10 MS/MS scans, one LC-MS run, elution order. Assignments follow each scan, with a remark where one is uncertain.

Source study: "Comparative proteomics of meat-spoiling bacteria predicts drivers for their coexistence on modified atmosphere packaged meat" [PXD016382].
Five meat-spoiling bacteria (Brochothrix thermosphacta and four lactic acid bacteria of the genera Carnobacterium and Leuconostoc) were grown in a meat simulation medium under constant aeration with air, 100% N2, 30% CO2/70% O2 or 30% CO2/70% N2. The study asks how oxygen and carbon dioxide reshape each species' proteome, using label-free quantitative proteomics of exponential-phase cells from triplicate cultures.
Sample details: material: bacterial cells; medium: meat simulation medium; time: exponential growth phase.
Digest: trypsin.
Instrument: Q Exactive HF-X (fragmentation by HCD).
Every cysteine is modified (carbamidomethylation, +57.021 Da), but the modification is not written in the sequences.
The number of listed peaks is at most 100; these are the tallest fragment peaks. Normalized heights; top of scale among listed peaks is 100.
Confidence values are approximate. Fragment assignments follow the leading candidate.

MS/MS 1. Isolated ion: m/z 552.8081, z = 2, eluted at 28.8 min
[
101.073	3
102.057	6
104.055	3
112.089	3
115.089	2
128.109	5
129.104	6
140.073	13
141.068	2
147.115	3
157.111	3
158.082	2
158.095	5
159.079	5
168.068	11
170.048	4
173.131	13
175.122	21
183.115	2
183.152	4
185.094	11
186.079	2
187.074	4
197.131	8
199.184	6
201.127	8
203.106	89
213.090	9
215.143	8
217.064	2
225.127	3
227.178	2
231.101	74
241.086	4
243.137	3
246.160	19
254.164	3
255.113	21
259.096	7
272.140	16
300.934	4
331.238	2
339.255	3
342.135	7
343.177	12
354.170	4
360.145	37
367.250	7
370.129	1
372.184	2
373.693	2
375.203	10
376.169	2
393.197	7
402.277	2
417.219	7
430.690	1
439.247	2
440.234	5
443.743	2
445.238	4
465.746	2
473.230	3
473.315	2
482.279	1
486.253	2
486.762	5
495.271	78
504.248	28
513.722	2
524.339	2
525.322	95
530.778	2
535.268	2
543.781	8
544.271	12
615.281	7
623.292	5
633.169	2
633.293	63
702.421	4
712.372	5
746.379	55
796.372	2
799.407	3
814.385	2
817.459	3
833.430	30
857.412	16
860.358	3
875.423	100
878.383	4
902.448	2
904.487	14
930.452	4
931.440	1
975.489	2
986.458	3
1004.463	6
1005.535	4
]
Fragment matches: 101.073: immonium Q, 129.104: y1-H2O, 147.115: y1, 173.131: a2, 183.115: b2-H2O, 201.127: b2, 331.238: y3, 402.277: y4, 443.743: y9-H2O++, 473.315: y5, 702.421: y7, 817.459: y8, 904.487: y9, 1005.535: y10
Peptide call: VTSDTQAAALK (confidence 90%)
Backbone bonds with an ion: 8 of 10 | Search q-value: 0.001 | Organism: Brochothrix thermosphacta | Neutral mass: 1103.602 Da | Order taken from the database: T5-Q6, A9-L10

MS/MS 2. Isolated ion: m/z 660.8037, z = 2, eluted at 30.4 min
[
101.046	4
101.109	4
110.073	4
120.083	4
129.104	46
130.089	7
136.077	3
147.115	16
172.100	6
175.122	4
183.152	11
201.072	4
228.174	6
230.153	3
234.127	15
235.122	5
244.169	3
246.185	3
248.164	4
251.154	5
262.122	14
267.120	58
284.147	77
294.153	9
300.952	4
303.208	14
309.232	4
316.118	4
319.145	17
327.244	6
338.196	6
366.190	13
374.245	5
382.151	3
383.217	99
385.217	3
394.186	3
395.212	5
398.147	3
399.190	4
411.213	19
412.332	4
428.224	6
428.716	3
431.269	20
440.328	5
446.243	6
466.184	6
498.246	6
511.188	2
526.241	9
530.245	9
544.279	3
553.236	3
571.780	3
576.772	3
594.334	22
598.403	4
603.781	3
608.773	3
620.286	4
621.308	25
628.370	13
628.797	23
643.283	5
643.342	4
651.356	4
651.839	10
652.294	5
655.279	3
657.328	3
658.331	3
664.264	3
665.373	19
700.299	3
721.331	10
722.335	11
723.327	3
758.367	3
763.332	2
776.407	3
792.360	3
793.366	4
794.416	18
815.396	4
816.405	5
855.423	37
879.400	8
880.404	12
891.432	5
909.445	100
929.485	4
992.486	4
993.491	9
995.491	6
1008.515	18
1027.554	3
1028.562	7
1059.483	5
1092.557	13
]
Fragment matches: 110.073: immonium H, 120.083: immonium F, 136.077: immonium Y, 175.122: y1, 234.127: a2, 262.122: b2, 319.145: b3, 395.212: y3, 466.184: b4, 498.246: y9-CH4SO++, 530.245: y9++, 571.780: y10-CH4SO++, 603.781: y10++, 621.308: y5, 652.294: parent-NH3++, 700.299: b6, 758.367: y6, 855.423: y7, 995.491: y9-CH4SO, 1059.483: y9
Peptide call: NFGM[Oxidation]PHPEGYR (confidence 90%)
Backbone bonds with an ion: 8 of 10 | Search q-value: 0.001 | Organism: Brochothrix thermosphacta | Neutral mass: 1319.593 Da | Order taken from the database: P7-E8, G9-Y10
Likely interfering peptide: KVVISAPASGDM[Oxidation]K (2+), giving 147.115: y1, 228.174: b2, 294.153: y2, 327.244: b3, 440.328: b4, 553.236: y5, 598.403: b6, 721.331: y7, 879.400: y9, 992.486: y10

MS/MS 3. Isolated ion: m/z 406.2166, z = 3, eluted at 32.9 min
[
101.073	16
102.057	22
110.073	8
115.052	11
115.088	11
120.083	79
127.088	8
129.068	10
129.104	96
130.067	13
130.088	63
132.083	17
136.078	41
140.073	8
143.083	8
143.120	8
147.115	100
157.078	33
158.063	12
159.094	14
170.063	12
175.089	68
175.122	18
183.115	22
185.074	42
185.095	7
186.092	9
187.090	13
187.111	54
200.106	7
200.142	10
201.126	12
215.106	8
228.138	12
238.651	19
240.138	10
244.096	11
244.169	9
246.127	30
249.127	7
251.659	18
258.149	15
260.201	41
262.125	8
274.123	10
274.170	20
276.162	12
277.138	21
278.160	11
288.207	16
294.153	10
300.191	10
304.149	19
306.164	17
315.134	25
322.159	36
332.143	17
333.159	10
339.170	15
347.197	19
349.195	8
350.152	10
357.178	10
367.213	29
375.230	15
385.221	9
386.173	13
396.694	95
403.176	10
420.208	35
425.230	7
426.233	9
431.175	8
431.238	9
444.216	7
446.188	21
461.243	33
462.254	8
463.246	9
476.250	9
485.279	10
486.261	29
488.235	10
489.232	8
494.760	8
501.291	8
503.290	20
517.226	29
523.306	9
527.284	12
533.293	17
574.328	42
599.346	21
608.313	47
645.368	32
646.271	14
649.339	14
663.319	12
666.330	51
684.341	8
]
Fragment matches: 102.057: a1, 175.122: y1, 201.126: a2, 306.164: y2, 367.213: b3-H2O, 385.221: b3, 420.208: y3, 494.760: y8++, 533.293: y4, 666.330: b6-H2O, 684.341: b6
Peptide call: EVRPSDLNMR (confidence 90%)
Backbone bonds with an ion: 6 of 9 | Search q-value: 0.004 | Organism: Brochothrix thermosphacta | Neutral mass: 1215.628 Da | Order taken from the database: E1-V2, P4-D6

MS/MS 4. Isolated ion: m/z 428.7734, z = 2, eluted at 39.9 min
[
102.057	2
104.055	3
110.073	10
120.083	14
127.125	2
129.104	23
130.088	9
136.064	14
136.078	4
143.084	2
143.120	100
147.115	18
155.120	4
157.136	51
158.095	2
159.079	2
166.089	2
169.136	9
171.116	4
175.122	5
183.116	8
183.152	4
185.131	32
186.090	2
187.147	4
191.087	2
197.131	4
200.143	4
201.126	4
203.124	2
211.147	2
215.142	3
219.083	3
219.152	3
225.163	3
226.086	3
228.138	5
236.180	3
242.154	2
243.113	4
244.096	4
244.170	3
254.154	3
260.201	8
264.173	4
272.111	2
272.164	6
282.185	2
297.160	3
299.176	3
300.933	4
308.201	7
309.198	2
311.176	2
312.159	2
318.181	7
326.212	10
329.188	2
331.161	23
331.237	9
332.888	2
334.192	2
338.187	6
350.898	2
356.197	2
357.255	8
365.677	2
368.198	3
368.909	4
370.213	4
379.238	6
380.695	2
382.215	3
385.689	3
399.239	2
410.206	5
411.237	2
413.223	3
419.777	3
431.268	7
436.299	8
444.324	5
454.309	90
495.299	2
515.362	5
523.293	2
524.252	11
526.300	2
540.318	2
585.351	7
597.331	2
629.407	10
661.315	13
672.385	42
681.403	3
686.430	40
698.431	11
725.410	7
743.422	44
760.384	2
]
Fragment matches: 129.104: y1-H2O, 130.088: y1-NH3, 147.115: y1, 200.143: a2, 228.138: b2, 260.201: y2, 309.198: b3-H2O, 331.237: y3, 629.407: y6
Peptide call: QVVQAAIK (confidence 60%)
Neutral mass: 855.532 Da

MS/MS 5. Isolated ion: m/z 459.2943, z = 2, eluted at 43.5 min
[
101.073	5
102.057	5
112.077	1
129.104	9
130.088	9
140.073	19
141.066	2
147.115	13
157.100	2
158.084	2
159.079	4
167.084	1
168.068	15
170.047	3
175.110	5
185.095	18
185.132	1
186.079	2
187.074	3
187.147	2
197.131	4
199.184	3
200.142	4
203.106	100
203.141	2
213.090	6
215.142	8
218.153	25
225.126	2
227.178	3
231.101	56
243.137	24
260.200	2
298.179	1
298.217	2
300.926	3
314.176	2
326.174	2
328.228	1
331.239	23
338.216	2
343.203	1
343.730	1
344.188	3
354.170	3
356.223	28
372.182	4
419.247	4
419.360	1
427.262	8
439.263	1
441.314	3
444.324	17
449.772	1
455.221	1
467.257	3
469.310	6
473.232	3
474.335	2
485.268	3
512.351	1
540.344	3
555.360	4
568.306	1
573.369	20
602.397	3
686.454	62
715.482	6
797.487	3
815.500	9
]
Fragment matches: 101.073: immonium Q, 129.104: y1-H2O, 130.088: y1-NH3, 147.115: y1, 175.110: a2, 185.095: b2-H2O, 203.106: b2, 260.200: y2, 298.179: b3-H2O, 328.228: int(TII), 343.203: int(TLQ), 474.335: y4, 602.397: y5, 715.482: y6
Peptide call: TTLQTIIK (confidence 99%)
Backbone bonds with an ion: 5 of 7 | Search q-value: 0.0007 | Organism: Brochothrix thermosphacta | Neutral mass: 916.574 Da | Order taken from the database: T5-I6

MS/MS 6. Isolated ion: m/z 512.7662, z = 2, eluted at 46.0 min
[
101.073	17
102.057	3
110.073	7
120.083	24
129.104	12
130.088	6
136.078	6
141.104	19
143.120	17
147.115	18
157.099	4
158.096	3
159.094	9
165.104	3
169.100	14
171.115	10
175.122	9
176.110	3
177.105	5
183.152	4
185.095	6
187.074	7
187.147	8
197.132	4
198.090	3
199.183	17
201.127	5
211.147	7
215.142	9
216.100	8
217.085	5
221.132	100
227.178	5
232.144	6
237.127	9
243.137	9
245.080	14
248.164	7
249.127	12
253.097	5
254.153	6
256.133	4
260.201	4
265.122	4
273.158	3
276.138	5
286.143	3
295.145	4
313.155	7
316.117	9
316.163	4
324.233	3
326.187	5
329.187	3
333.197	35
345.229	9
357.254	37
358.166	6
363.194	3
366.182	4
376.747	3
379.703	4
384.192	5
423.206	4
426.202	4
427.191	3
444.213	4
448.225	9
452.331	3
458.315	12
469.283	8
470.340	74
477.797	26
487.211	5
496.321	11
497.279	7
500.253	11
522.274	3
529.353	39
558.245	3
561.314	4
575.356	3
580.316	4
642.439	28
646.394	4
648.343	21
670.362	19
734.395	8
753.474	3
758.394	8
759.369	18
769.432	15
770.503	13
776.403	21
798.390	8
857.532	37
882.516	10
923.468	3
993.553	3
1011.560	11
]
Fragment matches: 101.073: immonium Q, 120.083: immonium F, 129.104: y1-H2O, 130.088: y1-NH3, 147.115: y1, 159.094: immonium W, 221.132: a2, 249.127: b2, 316.163: y5-NH3++, 329.187: int(QSL), 333.197: y2, 379.703: y6-H2O++, 444.213: int(QSLD), 448.225: y3, 561.314: y4, 648.343: y5, 758.394: y6-H2O, 776.403: y6, 923.468: y7
Peptide call: TFQSLDWK (confidence 99%)
Backbone bonds with an ion: 7 of 7 | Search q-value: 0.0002 | Organism: Brochothrix thermosphacta | Neutral mass: 1023.518 Da | Order taken from the database: none
Likely interfering peptide: APSQLAILGR (2+), giving 169.100: b2, 175.122: y1, 232.144: y2, 256.133: b3, 345.229: y3, 384.192: b4, 458.315: y4, 497.279: b5, 529.353: y5, 642.439: y6, 770.503: y7, 857.532: y8

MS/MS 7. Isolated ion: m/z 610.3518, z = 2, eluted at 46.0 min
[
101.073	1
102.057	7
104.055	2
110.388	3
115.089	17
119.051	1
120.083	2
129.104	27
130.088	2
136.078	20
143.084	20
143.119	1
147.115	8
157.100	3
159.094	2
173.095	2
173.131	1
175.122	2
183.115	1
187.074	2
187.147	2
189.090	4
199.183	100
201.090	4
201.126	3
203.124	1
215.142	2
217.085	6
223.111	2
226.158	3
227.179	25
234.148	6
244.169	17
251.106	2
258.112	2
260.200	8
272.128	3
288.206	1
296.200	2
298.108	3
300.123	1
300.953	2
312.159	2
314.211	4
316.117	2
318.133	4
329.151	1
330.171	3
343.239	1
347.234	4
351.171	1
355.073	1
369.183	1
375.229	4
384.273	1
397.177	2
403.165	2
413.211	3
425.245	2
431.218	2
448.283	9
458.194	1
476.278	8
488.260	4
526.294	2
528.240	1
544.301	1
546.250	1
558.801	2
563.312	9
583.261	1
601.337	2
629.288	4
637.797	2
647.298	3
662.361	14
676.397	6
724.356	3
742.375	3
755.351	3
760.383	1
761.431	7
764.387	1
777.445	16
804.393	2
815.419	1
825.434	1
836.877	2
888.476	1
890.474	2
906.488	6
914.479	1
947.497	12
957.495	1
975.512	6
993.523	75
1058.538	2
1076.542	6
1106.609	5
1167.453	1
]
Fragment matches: 102.057: immonium E, 129.104: y1-H2O, 130.088: y1-NH3, 147.115: y1, 173.131: int(IS-CO), 183.115: int(IS-H2O), 187.147: int(TI-CO), 189.090: int(SE-CO), 199.183: a2, 201.126: int(IS), 215.142: int(TI), 217.085: int(SE), 227.179: b2, 234.148: y2, 296.200: b3-H2O, 300.123: int(SET-H2O), 312.159: int(ISE-H2O), 314.211: b3, 318.133: int(SET), 330.171: int(ISE), 347.234: y3, 425.245: b4-H2O, 431.218: int(ISET), 448.283: y4, 488.260: y9-H2O++, 526.294: b5-H2O, 544.301: b5, 563.312: y5, 676.397: y6, 777.445: y7, 888.476: y8-H2O, 906.488: y8, 975.512: y9-H2O, 993.523: y9, 1106.609: y10
Peptide call: LISETIDTLSK (confidence 99%)
Backbone bonds with an ion: 10 of 10 | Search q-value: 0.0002 | Organism: Brochothrix thermosphacta | Neutral mass: 1218.689 Da | Order taken from the database: none
Likely interfering peptide: AAEGEVWTDLK (2+), giving 143.084: b2, 260.200: y2, 272.128: b3, 329.151: b4, 375.229: y3, 458.194: b5, 476.278: y4, 662.361: y5, 761.431: y6, 890.474: y7, 947.497: y8, 1076.542: y9

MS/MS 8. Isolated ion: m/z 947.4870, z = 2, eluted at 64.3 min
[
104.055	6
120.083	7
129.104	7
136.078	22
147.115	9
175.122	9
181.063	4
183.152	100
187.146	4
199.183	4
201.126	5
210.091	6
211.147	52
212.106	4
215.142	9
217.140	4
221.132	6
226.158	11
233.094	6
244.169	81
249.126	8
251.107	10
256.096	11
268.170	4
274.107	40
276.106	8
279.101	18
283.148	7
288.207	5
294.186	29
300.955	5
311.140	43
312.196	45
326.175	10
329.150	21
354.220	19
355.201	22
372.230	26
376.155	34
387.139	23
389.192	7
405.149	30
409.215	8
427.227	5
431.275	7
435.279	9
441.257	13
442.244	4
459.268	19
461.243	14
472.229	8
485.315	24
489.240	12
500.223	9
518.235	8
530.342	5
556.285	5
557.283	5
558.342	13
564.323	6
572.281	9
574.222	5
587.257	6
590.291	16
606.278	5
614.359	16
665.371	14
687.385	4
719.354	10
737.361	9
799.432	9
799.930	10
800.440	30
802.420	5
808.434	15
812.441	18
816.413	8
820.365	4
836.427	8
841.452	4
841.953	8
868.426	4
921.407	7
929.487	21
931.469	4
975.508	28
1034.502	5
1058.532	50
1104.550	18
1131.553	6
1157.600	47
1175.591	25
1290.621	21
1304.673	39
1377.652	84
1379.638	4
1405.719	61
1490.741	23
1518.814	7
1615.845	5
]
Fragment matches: 120.083: immonium F, 129.104: y1-H2O, 136.078: immonium Y, 147.115: y1, 226.158: y2-H2O, 244.169: y2, 251.107: a2, 279.101: b2, 294.186: int(PIT-H2O), 312.196: int(PIT), 326.175: int(DPI), 354.220: y3-H2O, 355.201: y3-NH3, 372.230: y3, 376.155: b3, 427.227: int(DPIT), 459.268: int(PITF), 461.243: a4, 485.315: y4, 489.240: b4, 557.283: int(WEIQ), 572.281: b5-H2O, 574.222: int(EEWE), 590.291: b5, 614.359: y5, 687.385: int(PITFVE), 719.354: b6-H2O, 737.361: b6, 799.432: y13-H2O++, 799.930: y13-NH3++, 800.440: y6, 808.434: y13++, 836.427: b7, 929.487: y7, 1058.532: y8, 1157.600: y9, 1304.673: y10, 1405.719: y11, 1518.814: y12, 1615.845: y13
Peptide call: YDPITFVEEWEIQPK (confidence 90%)
Backbone bonds with an ion: 13 of 14 | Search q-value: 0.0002 | Neutral mass: 1892.959 Da | Order taken from the database: Y1-D2
Likely interfering peptide: ESGMISDAEYFTEFLR (2+), giving 175.122: y1, 274.107: b3, 288.207: y2, 405.149: b4, 435.279: y3, 518.235: b5, 564.323: y4, 665.371: y5, 812.441: y6, 975.508: y7, 1104.550: y8, 1175.591: y9, 1290.621: y10, 1377.652: y11, 1490.741: y12

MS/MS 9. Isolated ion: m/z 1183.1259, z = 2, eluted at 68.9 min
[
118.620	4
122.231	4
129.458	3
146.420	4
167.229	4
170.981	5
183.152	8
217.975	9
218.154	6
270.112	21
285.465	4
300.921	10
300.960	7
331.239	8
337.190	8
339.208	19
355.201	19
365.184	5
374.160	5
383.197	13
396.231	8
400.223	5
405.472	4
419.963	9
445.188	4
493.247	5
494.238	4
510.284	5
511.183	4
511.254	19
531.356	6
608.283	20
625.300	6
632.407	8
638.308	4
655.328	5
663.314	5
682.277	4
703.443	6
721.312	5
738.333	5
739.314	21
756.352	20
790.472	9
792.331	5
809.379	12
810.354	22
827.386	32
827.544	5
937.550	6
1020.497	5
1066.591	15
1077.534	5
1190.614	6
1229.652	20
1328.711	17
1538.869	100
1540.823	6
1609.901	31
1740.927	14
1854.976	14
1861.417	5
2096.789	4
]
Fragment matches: 218.154: y2, 270.112: b3, 331.239: y3, 339.208: int(PLQ), 355.201: a4, 365.184: b4-H2O, 383.197: b4, 396.231: int(GPLQ), 493.247: b5-H2O, 494.238: b5-NH3, 511.254: b5, 531.356: y5, 608.283: b6-NH3, 625.300: b6, 632.407: y6, 655.328: int(PLQNMA), 703.443: y7, 738.333: b7-H2O, 739.314: b7-NH3, 756.352: b7, 790.472: y8, 809.379: b8-H2O, 810.354: b8-NH3, 827.386: b8, 937.550: y9, 1020.497: b10-NH3, 1066.591: y10, 1229.652: y11, 1328.711: y12, 1538.869: y14, 1609.901: y15, 1740.927: y16, 1854.976: y17
Peptide call: DGPLQNMAPIVYEFSATSIIAK (confidence 99%)
Backbone bonds with an ion: 16 of 21 | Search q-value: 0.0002 | Organism: Brochothrix thermosphacta | Neutral mass: 2364.237 Da | Order taken from the database: D1-P3, P9-I10, S18-I19, A21-K22

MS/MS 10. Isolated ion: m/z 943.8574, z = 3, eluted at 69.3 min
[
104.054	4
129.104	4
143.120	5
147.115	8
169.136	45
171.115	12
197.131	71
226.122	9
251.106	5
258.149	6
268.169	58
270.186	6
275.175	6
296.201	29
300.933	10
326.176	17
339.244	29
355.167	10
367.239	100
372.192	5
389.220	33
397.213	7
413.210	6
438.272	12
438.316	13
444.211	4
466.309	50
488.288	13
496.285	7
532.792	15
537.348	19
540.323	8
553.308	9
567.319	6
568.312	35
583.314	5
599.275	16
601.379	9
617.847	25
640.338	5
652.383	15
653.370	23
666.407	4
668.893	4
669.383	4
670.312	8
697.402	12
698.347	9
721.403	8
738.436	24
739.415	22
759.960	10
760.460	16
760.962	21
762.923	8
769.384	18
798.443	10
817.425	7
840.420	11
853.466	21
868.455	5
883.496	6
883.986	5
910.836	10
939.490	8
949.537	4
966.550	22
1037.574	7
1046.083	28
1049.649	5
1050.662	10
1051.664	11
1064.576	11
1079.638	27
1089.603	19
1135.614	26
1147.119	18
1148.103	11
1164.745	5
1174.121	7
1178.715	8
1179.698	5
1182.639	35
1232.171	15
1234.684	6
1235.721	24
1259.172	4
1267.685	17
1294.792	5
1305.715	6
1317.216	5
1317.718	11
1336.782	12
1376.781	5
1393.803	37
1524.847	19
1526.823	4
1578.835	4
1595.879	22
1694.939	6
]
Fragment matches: 104.054: immonium M, 129.104: y1-H2O, 143.120: int(VA-CO), 147.115: y1, 169.136: a2, 171.115: int(VA), 197.131: b2, 258.149: y2-NH3, 268.169: int(PVA), 270.186: int(VAV), 275.175: y2, 296.201: b3, 326.176: int(PLD), 339.244: a4, 367.239: b4, 372.192: y3-NH3, 389.220: y3, 397.213: int(PLDA), 413.210: int(DSPL), 438.316: a5, 466.309: b5, 488.288: y4, 496.285: int(PLDAV), 537.348: b6, 540.323: y9++, 553.308: int(PVAVAD), 567.319: int(PLDAVA), 601.379: y5, 668.893: y12++, 697.402: y13++, 721.403: y6-NH3, 738.436: y6, 739.415: b8, 762.923: y14++, 798.443: y15++, 853.466: y7, 883.496: y17++, 910.836: y27+++, 966.550: y8, 1037.574: y20-NH3++, 1046.083: y20++, 1064.576: b11, 1079.638: y9, 1089.603: y21++, 1135.614: b12, 1147.119: y22++, 1174.121: y23-NH3++, 1178.715: y10, 1182.639: y23++, 1232.171: y24++, 1234.684: b13, 1235.721: y11, 1259.172: y25-NH3++, 1267.685: y25++, 1305.715: b14, 1317.216: y26++, 1317.718: y26++ isotope, 1336.782: y12, 1376.781: y13-NH3, 1393.803: y13, 1524.847: y14, 1595.879: y15, 1694.939: y16
Peptide call: VPVAVADSPLDAVAMGTGVLLDHLVNQK (confidence 65%); or PVVAVADSPLDAVAMGTGVLLDHLVNQK (confidence 30%)
These differ by one swap of neighbours.
Neutral mass: 2828.550 Da